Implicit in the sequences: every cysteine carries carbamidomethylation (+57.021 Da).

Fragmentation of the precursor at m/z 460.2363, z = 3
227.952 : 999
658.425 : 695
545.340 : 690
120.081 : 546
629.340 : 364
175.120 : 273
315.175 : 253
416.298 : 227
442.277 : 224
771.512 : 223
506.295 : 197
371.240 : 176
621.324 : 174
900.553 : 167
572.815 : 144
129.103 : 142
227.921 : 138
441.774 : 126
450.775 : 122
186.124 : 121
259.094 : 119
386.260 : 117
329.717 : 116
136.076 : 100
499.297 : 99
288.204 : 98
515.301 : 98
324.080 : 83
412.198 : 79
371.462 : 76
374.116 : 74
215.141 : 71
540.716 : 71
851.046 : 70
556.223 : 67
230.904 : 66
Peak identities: {"175.120": "y1", "288.204": "y2", "416.298": "y3", "545.340": "y4", "658.425": "y5", "329.717": "y5²⁺", "771.512": "y6", "386.260": "y6²⁺", "900.553": "y7", "450.775": "y7²⁺", "515.301": "y8²⁺", "572.815": "y9²⁺", "441.774": "y7-H2O²⁺", "506.295": "y8-H2O²⁺", "259.094": "int(EE)"}
Candidate sequences:
1. M(+15.99)SDEEILEKLR (0.99)
Elemental formula: C57H99N15O22S; Share of listed intensity explained: 46%; Bond coverage: 9 of 10

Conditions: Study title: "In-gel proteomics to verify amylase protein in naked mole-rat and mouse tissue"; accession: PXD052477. The study's record names Mus musculus and Heterocephalus glaber. Proteins were subjected to digestion with trypsin. Recorded with HCD fragmentation (instrument: Orbitrap Exploris 480).